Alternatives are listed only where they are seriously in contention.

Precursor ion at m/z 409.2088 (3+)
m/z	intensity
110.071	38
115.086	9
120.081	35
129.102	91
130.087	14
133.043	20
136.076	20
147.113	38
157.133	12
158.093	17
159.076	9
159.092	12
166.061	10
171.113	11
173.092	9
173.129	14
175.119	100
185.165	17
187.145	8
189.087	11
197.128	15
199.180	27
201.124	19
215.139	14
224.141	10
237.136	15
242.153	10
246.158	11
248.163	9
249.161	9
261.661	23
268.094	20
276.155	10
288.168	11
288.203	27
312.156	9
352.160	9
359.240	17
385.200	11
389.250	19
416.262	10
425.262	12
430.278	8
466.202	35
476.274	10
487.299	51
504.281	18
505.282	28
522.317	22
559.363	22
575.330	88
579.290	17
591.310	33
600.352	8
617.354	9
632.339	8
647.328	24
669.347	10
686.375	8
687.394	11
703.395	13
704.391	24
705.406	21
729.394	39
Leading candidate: VHDNIC[Carbamidomethyl]GALAR
Conf.: 99%
Modified residues: carbamidomethylation on C6; Monoisotopic mass: 1224.6033 Da; Bonds covered: 9 of 10; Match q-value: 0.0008; Organism: Bos taurus; Measured neutral mass: 1224.605 Da
Peak annotations:
110.071	38	immonium H
115.086	9	none
120.081	35	none
129.102	91	none
130.087	14	none
133.043	20	immonium C(cam)
136.076	20	none
147.113	38	none
157.133	12	none
158.093	17	y1-NH3
159.076	9	none
159.092	12	none
166.061	10	none
171.113	11	none
173.092	9	none
173.129	14	none
175.119	100	y1
185.165	17	none
187.145	8	none
189.087	11	none
197.128	15	none
199.180	27	none
201.124	19	none
215.139	14	none
224.141	10	none
237.136	15	b2
242.153	10	none
246.158	11	y2
248.163	9	none
249.161	9	none
261.661	23	none
268.094	20	none
276.155	10	none
288.168	11	none
288.203	27	none
312.156	9	none
352.160	9	b3
359.240	17	y3
385.200	11	none
389.250	19	none
416.262	10	none
425.262	12	none
430.278	8	y4
466.202	35	b4
476.274	10	none
487.299	51	y5
504.281	18	none
505.282	28	none
522.317	22	none
559.363	22	none
575.330	88	none
579.290	17	b5
591.310	33	none
600.352	8	none
617.354	9	none
632.339	8	none
647.328	24	y6
669.347	10	none
686.375	8	none
687.394	11	none
703.395	13	none
704.391	24	none
705.406	21	none
729.394	39	none

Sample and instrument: Sample: Bos taurus. Conditions of this sample: strain: Holstein; material: rumen epithelium. Proteins were proteolysed with trypsin. Setup: Q Exactive HF, HCD.